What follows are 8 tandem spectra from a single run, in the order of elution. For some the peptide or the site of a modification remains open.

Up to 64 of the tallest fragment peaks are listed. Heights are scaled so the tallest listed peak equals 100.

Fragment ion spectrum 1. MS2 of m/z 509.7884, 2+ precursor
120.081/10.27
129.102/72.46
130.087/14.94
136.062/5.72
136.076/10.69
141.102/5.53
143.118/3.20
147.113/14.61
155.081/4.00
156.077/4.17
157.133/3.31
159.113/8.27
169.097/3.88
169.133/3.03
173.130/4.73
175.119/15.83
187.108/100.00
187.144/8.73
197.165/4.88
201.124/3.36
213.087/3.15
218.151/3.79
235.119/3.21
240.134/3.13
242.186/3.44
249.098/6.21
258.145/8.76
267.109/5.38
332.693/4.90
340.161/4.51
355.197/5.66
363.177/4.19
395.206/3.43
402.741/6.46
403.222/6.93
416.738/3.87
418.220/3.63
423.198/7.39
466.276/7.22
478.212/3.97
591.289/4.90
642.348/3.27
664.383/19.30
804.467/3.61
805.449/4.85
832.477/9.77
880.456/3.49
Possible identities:
1. KLLDGHPAPA (possible)
Peak annotations:
120.081/10.27 <none>
129.102/72.46 <none>
130.087/14.94 <none>
136.062/5.72 <none>
136.076/10.69 <none>
141.102/5.53 <none>
143.118/3.20 <none>
147.113/14.61 <none>
155.081/4.00 <none>
156.077/4.17 <none>
157.133/3.31 <none>
159.113/8.27 <none>
169.097/3.88 <y2-H2O>
169.133/3.03 <none>
173.130/4.73 <none>
175.119/15.83 <none>
187.108/100.00 <y2>
187.144/8.73 <none>
197.165/4.88 <none>
201.124/3.36 <none>
213.087/3.15 <none>
218.151/3.79 <none>
235.119/3.21 <none>
240.134/3.13 <y3-H2O>
242.186/3.44 <b2>
249.098/6.21 <none>
258.145/8.76 <y3>
267.109/5.38 <none>
332.693/4.90 <b6^2+>
340.161/4.51 <none>
355.197/5.66 <y4>
363.177/4.19 <internal-GHPA>
395.206/3.43 <none>
402.741/6.46 <none>
403.222/6.93 <none>
416.738/3.87 <b8^2+>
418.220/3.63 <none>
423.198/7.39 <internal-LDGH>
466.276/7.22 <none>
478.212/3.97 <none>
591.289/4.90 <none>
642.348/3.27 <none>
664.383/19.30 <b6>
804.467/3.61 <none>
805.449/4.85 <none>
832.477/9.77 <b8>
880.456/3.49 <none>

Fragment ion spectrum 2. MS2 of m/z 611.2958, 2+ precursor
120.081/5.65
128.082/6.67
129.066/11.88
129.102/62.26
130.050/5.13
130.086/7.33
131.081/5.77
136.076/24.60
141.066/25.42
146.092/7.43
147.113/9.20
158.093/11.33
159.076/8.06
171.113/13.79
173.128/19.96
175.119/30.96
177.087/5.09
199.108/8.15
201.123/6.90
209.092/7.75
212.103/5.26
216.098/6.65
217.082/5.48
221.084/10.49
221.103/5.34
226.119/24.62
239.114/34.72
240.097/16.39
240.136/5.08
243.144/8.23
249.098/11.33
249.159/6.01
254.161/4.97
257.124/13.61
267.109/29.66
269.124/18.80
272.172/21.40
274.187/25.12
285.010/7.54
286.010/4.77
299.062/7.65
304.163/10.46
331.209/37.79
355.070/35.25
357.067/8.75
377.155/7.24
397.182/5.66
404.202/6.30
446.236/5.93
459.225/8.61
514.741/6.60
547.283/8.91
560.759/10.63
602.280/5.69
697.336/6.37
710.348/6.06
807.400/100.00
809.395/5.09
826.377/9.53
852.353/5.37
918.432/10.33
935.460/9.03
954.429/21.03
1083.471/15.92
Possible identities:
1. GTQQPYTDGVR (confident)
Precursor mass error: -1.2 ppm; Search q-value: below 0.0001
Peak annotations:
120.081/5.65 <none>
128.082/6.67 <none>
129.066/11.88 <none>
129.102/62.26 <none>
130.050/5.13 <none>
130.086/7.33 <none>
131.081/5.77 <a2>
136.076/24.60 <Imm-Y>
141.066/25.42 <b2-H2O>
146.092/7.43 <none>
147.113/9.20 <none>
158.093/11.33 <y1-NH3>
159.076/8.06 <b2>
171.113/13.79 <none>
173.128/19.96 <none>
175.119/30.96 <y1>
177.087/5.09 <none>
199.108/8.15 <none>
201.123/6.90 <none>
209.092/7.75 <none>
212.103/5.26 <none>
216.098/6.65 <none>
217.082/5.48 <none>
221.084/10.49 <none>
221.103/5.34 <none>
226.119/24.62 <none>
239.114/34.72 <none>
240.097/16.39 <none>
240.136/5.08 <none>
243.144/8.23 <none>
249.098/11.33 <none>
249.159/6.01 <none>
254.161/4.97 <none>
257.124/13.61 <none>
267.109/29.66 <none>
269.124/18.80 <b3-H2O>
272.172/21.40 <none>
274.187/25.12 <y2>
285.010/7.54 <none>
286.010/4.77 <none>
299.062/7.65 <none>
304.163/10.46 <none>
331.209/37.79 <y3>
355.070/35.25 <none>
357.067/8.75 <none>
377.155/7.24 <none>
397.182/5.66 <b4-H2O>
404.202/6.30 <y7^2+>
446.236/5.93 <y4>
459.225/8.61 <y8-H2O^2+>
514.741/6.60 <none>
547.283/8.91 <y5>
560.759/10.63 <none>
602.280/5.69 <none>
697.336/6.37 <none>
710.348/6.06 <y6>
807.400/100.00 <y7>
809.395/5.09 <none>
826.377/9.53 <none>
852.353/5.37 <none>
918.432/10.33 <y8-NH3>
935.460/9.03 <y8>
954.429/21.03 <none>
1083.471/15.92 <none>

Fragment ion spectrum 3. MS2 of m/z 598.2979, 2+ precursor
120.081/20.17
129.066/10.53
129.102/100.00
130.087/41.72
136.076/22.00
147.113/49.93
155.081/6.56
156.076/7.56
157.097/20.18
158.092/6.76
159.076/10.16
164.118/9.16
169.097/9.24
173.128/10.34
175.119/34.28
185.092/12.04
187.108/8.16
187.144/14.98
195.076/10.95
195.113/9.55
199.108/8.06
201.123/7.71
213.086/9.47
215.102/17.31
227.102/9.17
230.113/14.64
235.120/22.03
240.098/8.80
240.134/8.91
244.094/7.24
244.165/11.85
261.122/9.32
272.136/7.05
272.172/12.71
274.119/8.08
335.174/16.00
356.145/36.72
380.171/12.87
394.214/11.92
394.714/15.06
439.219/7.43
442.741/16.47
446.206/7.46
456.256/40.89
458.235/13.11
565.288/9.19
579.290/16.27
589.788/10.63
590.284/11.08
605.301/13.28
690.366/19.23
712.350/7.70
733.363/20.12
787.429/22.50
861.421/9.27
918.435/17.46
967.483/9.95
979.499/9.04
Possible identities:
1. RN[Deamidated]SVFQQGMK (probable)
Precursor mass error: -0.2 ppm
Peak annotations:
120.081/20.17 <Imm-F>
129.066/10.53 <none>
129.102/100.00 <y1-H2O>
130.087/41.72 <y1-NH3>
136.076/22.00 <none>
147.113/49.93 <y1>
155.081/6.56 <none>
156.076/7.56 <none>
157.097/20.18 <none>
158.092/6.76 <none>
159.076/10.16 <none>
164.118/9.16 <none>
169.097/9.24 <none>
173.128/10.34 <none>
175.119/34.28 <none>
185.092/12.04 <none>
187.108/8.16 <none>
187.144/14.98 <none>
195.076/10.95 <none>
195.113/9.55 <none>
199.108/8.06 <none>
201.123/7.71 <none>
213.086/9.47 <none>
215.102/17.31 <none>
227.102/9.17 <none>
230.113/14.64 <none>
235.120/22.03 <none>
240.098/8.80 <none>
240.134/8.91 <none>
244.094/7.24 <none>
244.165/11.85 <none>
261.122/9.32 <none>
272.136/7.05 <b2>
272.172/12.71 <none>
274.119/8.08 <none>
335.174/16.00 <y3>
356.145/36.72 <none>
380.171/12.87 <none>
394.214/11.92 <none>
394.714/15.06 <none>
439.219/7.43 <none>
442.741/16.47 <none>
446.206/7.46 <y4-NH3>
456.256/40.89 <none>
458.235/13.11 <b4>
565.288/9.19 <none>
579.290/16.27 <none>
589.788/10.63 <precursor-NH3^2+>
590.284/11.08 <none>
605.301/13.28 <b5>
690.366/19.23 <none>
712.350/7.70 <none>
733.363/20.12 <b6>
787.429/22.50 <none>
861.421/9.27 <b7>
918.435/17.46 <b8>
967.483/9.95 <none>
979.499/9.04 <none>

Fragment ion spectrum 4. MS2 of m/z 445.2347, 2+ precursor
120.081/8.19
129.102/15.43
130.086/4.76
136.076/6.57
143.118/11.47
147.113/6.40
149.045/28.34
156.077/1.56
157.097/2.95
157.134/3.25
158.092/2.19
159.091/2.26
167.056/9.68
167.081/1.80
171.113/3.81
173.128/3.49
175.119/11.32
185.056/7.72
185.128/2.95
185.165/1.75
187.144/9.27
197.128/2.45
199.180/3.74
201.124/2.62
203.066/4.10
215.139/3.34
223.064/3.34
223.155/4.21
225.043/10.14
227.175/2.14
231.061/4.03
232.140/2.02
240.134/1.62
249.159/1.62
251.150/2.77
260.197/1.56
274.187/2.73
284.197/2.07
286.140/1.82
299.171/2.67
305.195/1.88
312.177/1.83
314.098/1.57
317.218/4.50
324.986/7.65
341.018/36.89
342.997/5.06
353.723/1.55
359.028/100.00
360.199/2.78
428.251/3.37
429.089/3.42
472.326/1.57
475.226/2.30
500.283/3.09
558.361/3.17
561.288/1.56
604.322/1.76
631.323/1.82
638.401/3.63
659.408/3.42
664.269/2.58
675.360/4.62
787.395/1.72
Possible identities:
1. DDTLQGLK (probable)
Precursor mass error: -0.5 ppm; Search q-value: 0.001
Peak annotations:
120.081/8.19 <none>
129.102/15.43 <y1-H2O>
130.086/4.76 <y1-NH3>
136.076/6.57 <none>
143.118/11.47 <none>
147.113/6.40 <y1>
149.045/28.34 <none>
156.077/1.56 <none>
157.097/2.95 <none>
157.134/3.25 <none>
158.092/2.19 <none>
159.091/2.26 <none>
167.056/9.68 <none>
167.081/1.80 <none>
171.113/3.81 <none>
173.128/3.49 <none>
175.119/11.32 <none>
185.056/7.72 <none>
185.128/2.95 <none>
185.165/1.75 <none>
187.144/9.27 <none>
197.128/2.45 <none>
199.180/3.74 <none>
201.124/2.62 <none>
203.066/4.10 <a2>
215.139/3.34 <none>
223.064/3.34 <none>
223.155/4.21 <none>
225.043/10.14 <none>
227.175/2.14 <none>
231.061/4.03 <b2>
232.140/2.02 <none>
240.134/1.62 <none>
249.159/1.62 <none>
251.150/2.77 <none>
260.197/1.56 <y2>
274.187/2.73 <none>
284.197/2.07 <none>
286.140/1.82 <none>
299.171/2.67 <none>
305.195/1.88 <none>
312.177/1.83 <none>
314.098/1.57 <b3-H2O>
317.218/4.50 <y3>
324.986/7.65 <none>
341.018/36.89 <none>
342.997/5.06 <none>
353.723/1.55 <none>
359.028/100.00 <none>
360.199/2.78 <none>
428.251/3.37 <y4-NH3>
429.089/3.42 <none>
472.326/1.57 <none>
475.226/2.30 <none>
500.283/3.09 <none>
558.361/3.17 <y5>
561.288/1.56 <none>
604.322/1.76 <none>
631.323/1.82 <none>
638.401/3.63 <none>
659.408/3.42 <y6>
664.269/2.58 <none>
675.360/4.62 <none>
787.395/1.72 <none>

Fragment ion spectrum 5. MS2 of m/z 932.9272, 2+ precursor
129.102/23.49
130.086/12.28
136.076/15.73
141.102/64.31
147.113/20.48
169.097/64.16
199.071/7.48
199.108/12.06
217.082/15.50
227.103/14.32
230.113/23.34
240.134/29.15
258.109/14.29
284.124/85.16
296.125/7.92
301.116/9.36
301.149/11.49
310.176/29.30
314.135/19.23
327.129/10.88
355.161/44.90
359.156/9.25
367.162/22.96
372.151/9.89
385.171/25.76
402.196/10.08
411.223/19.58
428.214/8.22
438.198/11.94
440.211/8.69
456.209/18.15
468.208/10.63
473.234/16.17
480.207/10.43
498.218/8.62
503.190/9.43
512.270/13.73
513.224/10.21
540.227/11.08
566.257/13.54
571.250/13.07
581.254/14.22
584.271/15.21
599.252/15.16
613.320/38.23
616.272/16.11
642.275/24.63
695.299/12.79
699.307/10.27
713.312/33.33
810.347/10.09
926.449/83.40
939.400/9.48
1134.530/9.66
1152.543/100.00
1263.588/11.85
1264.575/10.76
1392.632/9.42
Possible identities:
1. APADTQEPEPTDTTTYK (confident)
Precursor mass error: +1.3 ppm; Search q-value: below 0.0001
Peak annotations:
129.102/23.49 <y1-H2O>
130.086/12.28 <y1-NH3>
136.076/15.73 <Imm-Y>
141.102/64.31 <a2>
147.113/20.48 <y1>
169.097/64.16 <b2>
199.071/7.48 <internal-DT-H2O>
199.108/12.06 <internal-PT>
217.082/15.50 <internal-DT>
227.103/14.32 <internal-EP>
230.113/23.34 <internal-TQ>
240.134/29.15 <b3>
258.109/14.29 <internal-QE>
284.124/85.16 <internal-PAD>
296.125/7.92 <internal-PTD-H2O>
301.116/9.36 <none>
301.149/11.49 <none>
310.176/29.30 <y2>
314.135/19.23 <internal-PTD>
327.129/10.88 <none>
355.161/44.90 <b4>
359.156/9.25 <internal-TQE>
367.162/22.96 <none>
372.151/9.89 <none>
385.171/25.76 <internal-PADT>
402.196/10.08 <none>
411.223/19.58 <y3>
428.214/8.22 <a5>
438.198/11.94 <b5-H2O>
440.211/8.69 <none>
456.209/18.15 <b5>
468.208/10.63 <none>
473.234/16.17 <none>
480.207/10.43 <none>
498.218/8.62 <none>
503.190/9.43 <none>
512.270/13.73 <y4>
513.224/10.21 <none>
540.227/11.08 <internal-PEPTD>
566.257/13.54 <b6-H2O>
571.250/13.07 <none>
581.254/14.22 <none>
584.271/15.21 <b6>
599.252/15.16 <none>
613.320/38.23 <y5>
616.272/16.11 <none>
642.275/24.63 <internal-PADTQE>
695.299/12.79 <b7-H2O>
699.307/10.27 <none>
713.312/33.33 <b7>
810.347/10.09 <none>
926.449/83.40 <y8>
939.400/9.48 <b9>
1134.530/9.66 <y10-H2O>
1152.543/100.00 <y10>
1263.588/11.85 <y11-H2O>
1264.575/10.76 <none>
1392.632/9.42 <y12-NH3>

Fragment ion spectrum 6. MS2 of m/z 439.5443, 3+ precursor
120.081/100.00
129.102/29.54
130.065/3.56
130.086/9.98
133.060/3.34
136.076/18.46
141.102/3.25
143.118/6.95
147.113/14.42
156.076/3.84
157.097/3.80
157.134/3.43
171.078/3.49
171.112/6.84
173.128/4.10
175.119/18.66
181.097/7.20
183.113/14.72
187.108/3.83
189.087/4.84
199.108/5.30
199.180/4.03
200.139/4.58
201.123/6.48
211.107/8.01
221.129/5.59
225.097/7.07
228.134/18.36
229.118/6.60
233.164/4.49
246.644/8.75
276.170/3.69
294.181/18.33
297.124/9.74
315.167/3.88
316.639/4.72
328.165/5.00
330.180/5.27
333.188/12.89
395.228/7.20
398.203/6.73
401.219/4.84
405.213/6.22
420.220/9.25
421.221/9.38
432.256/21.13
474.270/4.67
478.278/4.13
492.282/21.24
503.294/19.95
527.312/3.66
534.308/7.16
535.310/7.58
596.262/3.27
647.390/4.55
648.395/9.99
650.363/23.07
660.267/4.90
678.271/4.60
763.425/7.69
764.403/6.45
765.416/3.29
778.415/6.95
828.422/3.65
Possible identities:
1. KGEM[Oxidation]DTFPTFK (confident)
Precursor mass error: -0.6 ppm; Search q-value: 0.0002
Peak annotations:
120.081/100.00 <Imm-F>
129.102/29.54 <y1-H2O>
130.065/3.56 <none>
130.086/9.98 <y1-NH3>
133.060/3.34 <none>
136.076/18.46 <none>
141.102/3.25 <none>
143.118/6.95 <none>
147.113/14.42 <y1>
156.076/3.84 <none>
157.097/3.80 <none>
157.134/3.43 <none>
171.078/3.49 <none>
171.112/6.84 <none>
173.128/4.10 <none>
175.119/18.66 <none>
181.097/7.20 <none>
183.113/14.72 <none>
187.108/3.83 <none>
189.087/4.84 <none>
199.108/5.30 <none>
199.180/4.03 <none>
200.139/4.58 <none>
201.123/6.48 <none>
211.107/8.01 <none>
221.129/5.59 <none>
225.097/7.07 <none>
228.134/18.36 <none>
229.118/6.60 <none>
233.164/4.49 <none>
246.644/8.75 <y4^2+>
276.170/3.69 <y2-H2O>
294.181/18.33 <y2>
297.124/9.74 <none>
315.167/3.88 <b3>
316.639/4.72 <none>
328.165/5.00 <none>
330.180/5.27 <none>
333.188/12.89 <none>
395.228/7.20 <y3>
398.203/6.73 <b4-CH4SO>
401.219/4.84 <none>
405.213/6.22 <none>
420.220/9.25 <none>
421.221/9.38 <none>
432.256/21.13 <none>
474.270/4.67 <y4-H2O>
478.278/4.13 <none>
492.282/21.24 <y4>
503.294/19.95 <none>
527.312/3.66 <none>
534.308/7.16 <none>
535.310/7.58 <none>
596.262/3.27 <none>
647.390/4.55 <none>
648.395/9.99 <none>
650.363/23.07 <none>
660.267/4.90 <b6-H2O>
678.271/4.60 <b6>
763.425/7.69 <none>
764.403/6.45 <none>
765.416/3.29 <none>
778.415/6.95 <none>
828.422/3.65 <none>

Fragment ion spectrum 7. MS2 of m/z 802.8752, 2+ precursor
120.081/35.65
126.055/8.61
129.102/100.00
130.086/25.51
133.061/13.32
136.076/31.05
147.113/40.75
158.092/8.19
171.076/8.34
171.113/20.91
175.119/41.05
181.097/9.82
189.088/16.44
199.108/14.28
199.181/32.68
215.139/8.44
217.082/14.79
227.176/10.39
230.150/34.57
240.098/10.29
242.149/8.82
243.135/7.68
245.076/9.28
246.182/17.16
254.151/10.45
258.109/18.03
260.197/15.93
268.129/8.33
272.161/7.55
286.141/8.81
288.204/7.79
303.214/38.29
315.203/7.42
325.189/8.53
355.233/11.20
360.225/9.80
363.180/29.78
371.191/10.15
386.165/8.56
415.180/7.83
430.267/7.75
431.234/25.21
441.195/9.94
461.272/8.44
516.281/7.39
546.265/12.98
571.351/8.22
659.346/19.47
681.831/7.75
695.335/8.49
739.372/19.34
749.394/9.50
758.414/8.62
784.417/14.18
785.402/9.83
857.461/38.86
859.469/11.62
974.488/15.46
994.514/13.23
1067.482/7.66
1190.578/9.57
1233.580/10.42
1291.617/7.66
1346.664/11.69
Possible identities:
1. DTPTSEDTVLDGQAR (confident)
Precursor mass error: +2.0 ppm; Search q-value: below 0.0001
Peak annotations:
120.081/35.65 <none>
126.055/8.61 <none>
129.102/100.00 <none>
130.086/25.51 <none>
133.061/13.32 <none>
136.076/31.05 <none>
147.113/40.75 <none>
158.092/8.19 <y1-NH3>
171.076/8.34 <none>
171.113/20.91 <none>
175.119/41.05 <y1>
181.097/9.82 <none>
189.088/16.44 <a2>
199.108/14.28 <none>
199.181/32.68 <none>
215.139/8.44 <none>
217.082/14.79 <b2>
227.176/10.39 <none>
230.150/34.57 <none>
240.098/10.29 <none>
242.149/8.82 <none>
243.135/7.68 <none>
245.076/9.28 <none>
246.182/17.16 <none>
254.151/10.45 <none>
258.109/18.03 <none>
260.197/15.93 <none>
268.129/8.33 <none>
272.161/7.55 <none>
286.141/8.81 <a3>
288.204/7.79 <none>
303.214/38.29 <none>
315.203/7.42 <none>
325.189/8.53 <none>
355.233/11.20 <none>
360.225/9.80 <none>
363.180/29.78 <none>
371.191/10.15 <y7-NH3^2+>
386.165/8.56 <none>
415.180/7.83 <b4>
430.267/7.75 <none>
431.234/25.21 <y4>
441.195/9.94 <none>
461.272/8.44 <none>
516.281/7.39 <none>
546.265/12.98 <y5>
571.351/8.22 <none>
659.346/19.47 <y6>
681.831/7.75 <none>
695.335/8.49 <none>
739.372/19.34 <none>
749.394/9.50 <none>
758.414/8.62 <y7>
784.417/14.18 <none>
785.402/9.83 <none>
857.461/38.86 <none>
859.469/11.62 <y8>
974.488/15.46 <y9>
994.514/13.23 <none>
1067.482/7.66 <none>
1190.578/9.57 <y11>
1233.580/10.42 <none>
1291.617/7.66 <y12>
1346.664/11.69 <none>

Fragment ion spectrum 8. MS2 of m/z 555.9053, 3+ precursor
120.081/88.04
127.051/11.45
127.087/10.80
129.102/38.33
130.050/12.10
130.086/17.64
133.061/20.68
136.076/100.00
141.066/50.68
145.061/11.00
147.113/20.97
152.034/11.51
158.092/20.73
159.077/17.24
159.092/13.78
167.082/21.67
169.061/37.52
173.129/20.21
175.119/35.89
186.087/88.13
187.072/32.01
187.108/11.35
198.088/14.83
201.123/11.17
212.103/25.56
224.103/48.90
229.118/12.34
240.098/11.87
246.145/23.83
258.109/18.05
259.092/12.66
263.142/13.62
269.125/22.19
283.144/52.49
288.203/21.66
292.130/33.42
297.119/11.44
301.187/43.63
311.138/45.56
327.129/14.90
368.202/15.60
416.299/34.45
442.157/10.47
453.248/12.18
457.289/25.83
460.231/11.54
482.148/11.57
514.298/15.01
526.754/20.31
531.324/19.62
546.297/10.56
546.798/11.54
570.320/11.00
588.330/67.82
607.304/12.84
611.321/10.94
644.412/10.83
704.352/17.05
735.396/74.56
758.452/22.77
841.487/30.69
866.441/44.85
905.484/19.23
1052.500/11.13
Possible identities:
1. DGPNDDGEMFMRPGK (confident)
Precursor mass error: +1.1 ppm; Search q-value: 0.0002
Peak annotations:
120.081/88.04 <Imm-F>
127.051/11.45 <none>
127.087/10.80 <none>
129.102/38.33 <y1-H2O>
130.050/12.10 <none>
130.086/17.64 <y1-NH3>
133.061/20.68 <none>
136.076/100.00 <none>
141.066/50.68 <none>
145.061/11.00 <a2>
147.113/20.97 <y1>
152.034/11.51 <none>
158.092/20.73 <none>
159.077/17.24 <none>
159.092/13.78 <none>
167.082/21.67 <none>
169.061/37.52 <none>
173.129/20.21 <none>
175.119/35.89 <none>
186.087/88.13 <none>
187.072/32.01 <none>
187.108/11.35 <y2-NH3>
198.088/14.83 <none>
201.123/11.17 <none>
212.103/25.56 <none>
224.103/48.90 <none>
229.118/12.34 <none>
240.098/11.87 <none>
246.145/23.83 <none>
258.109/18.05 <none>
259.092/12.66 <none>
263.142/13.62 <none>
269.125/22.19 <internal-GPN>
283.144/52.49 <none>
288.203/21.66 <none>
292.130/33.42 <none>
297.119/11.44 <none>
301.187/43.63 <y3>
311.138/45.56 <none>
327.129/14.90 <internal-PND>
368.202/15.60 <y6^2+>
416.299/34.45 <none>
442.157/10.47 <internal-PNDD>
453.248/12.18 <none>
457.289/25.83 <y4>
460.231/11.54 <none>
482.148/11.57 <b5-NH3>
514.298/15.01 <none>
526.754/20.31 <y9^2+>
531.324/19.62 <none>
546.297/10.56 <none>
546.798/11.54 <none>
570.320/11.00 <none>
588.330/67.82 <y5>
607.304/12.84 <none>
611.321/10.94 <none>
644.412/10.83 <none>
704.352/17.05 <none>
735.396/74.56 <y6>
758.452/22.77 <none>
841.487/30.69 <none>
866.441/44.85 <y7>
905.484/19.23 <none>
1052.500/11.13 <y9>

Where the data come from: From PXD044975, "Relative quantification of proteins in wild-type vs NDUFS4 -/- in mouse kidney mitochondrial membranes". Sample origin: Mus musculus. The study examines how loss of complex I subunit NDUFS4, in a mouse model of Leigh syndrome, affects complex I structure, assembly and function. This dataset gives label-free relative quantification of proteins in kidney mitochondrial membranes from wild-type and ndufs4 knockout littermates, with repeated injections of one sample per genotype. The sample: material: kidney mitochondrial membranes; genotype: wild type; health: healthy; time: age 4-5 weeks. The peptides result from digestion with trypsin. Spectra were acquired by HCD fragmentation; the instrument was Q Exactive HF.